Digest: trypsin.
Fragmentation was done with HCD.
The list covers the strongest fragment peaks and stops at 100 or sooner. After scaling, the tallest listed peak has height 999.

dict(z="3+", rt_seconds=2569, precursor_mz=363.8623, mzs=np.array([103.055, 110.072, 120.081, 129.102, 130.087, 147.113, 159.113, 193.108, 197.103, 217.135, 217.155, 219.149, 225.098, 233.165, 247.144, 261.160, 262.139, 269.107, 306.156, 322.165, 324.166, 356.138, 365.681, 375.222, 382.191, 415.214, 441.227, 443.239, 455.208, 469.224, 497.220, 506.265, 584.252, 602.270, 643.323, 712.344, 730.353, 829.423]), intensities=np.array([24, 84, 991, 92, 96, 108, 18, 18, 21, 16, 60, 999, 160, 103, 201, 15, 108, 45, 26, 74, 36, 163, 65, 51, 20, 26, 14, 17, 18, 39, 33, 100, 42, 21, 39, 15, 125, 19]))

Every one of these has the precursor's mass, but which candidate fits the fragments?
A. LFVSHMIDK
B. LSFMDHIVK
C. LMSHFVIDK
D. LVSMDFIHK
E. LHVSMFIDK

(A)

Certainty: firm, 99%
Assignments: 110.072 is imm H | 120.081 is imm F | 129.102 is y_1-H2O | 130.087 is y_1-NH3 | 147.113 is y_1 | 197.103 is int. SH-CO | 219.149 is int. FV-CO | 225.098 is int. SH | 233.165 is a_2 | 247.144 is int. FV | 261.160 is b_2 | 262.139 is y_2 | 269.107 is int. HM | 306.156 is int. VSH-H2O | 322.165 is y_5^2 | 324.166 is int. VSH | 356.138 is int. SHM | 365.681 is y_6^2 | 375.222 is y_3 | 382.191 is int. HMI | 415.214 is y_7^2 | 455.208 is int. VSHM | 469.224 is int. SHMI | 497.220 is int. HMID | 506.265 is y_4 | 643.323 is y_5 | 712.344 is y_6-H2O | 730.353 is y_6 | 829.423 is y_7